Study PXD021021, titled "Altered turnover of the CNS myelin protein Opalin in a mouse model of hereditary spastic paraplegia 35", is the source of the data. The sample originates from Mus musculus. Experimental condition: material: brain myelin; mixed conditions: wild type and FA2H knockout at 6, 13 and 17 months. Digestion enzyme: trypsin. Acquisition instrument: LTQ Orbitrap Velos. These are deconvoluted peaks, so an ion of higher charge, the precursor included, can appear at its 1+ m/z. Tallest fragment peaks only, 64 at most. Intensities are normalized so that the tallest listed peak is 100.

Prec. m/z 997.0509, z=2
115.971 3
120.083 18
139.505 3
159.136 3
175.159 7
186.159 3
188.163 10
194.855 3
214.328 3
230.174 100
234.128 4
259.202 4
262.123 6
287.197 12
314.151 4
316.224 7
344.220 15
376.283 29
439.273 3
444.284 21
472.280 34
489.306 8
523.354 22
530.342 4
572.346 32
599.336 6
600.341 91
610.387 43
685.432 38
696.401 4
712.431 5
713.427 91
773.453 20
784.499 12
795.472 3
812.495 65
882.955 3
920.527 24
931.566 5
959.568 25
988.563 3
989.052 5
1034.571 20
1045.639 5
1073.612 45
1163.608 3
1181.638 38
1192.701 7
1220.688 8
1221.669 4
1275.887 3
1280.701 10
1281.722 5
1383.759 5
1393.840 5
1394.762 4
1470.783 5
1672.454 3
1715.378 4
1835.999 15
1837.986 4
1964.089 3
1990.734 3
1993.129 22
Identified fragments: {"imm F": 120.083, "whole tag": 230.174, "FN-CO internal": 234.128, "a1": 259.202, "FN internal": 262.123, "b1": 287.197, "GQQ internal": 314.151, "a2": 316.224, "b2": 344.220, "y1": 376.283, "a3": 444.284, "b3": 472.280, "y2": 523.354, "a4": 572.346, "b4": 600.341, "y3": 610.387, "a5": 685.432, "b5-NH3": 696.401, "b5": 713.427, "y4": 773.453, "a6": 784.499, "b6-NH3": 795.472, "b6": 812.495, "y5": 920.527, "b7": 959.568, "precursor-NH3(2+)": 988.563, "y6": 1034.571, "b8": 1073.612, "y7": 1181.638, "b9": 1220.688, "y8": 1280.701, "b10": 1383.759, "b11": 1470.783, "precursor": 1993.129}
Proposed peptide: [TMT6plex]-GGQQLVFNFYSFK[TMT6plex] (confident)
Bond coverage: 12 of 12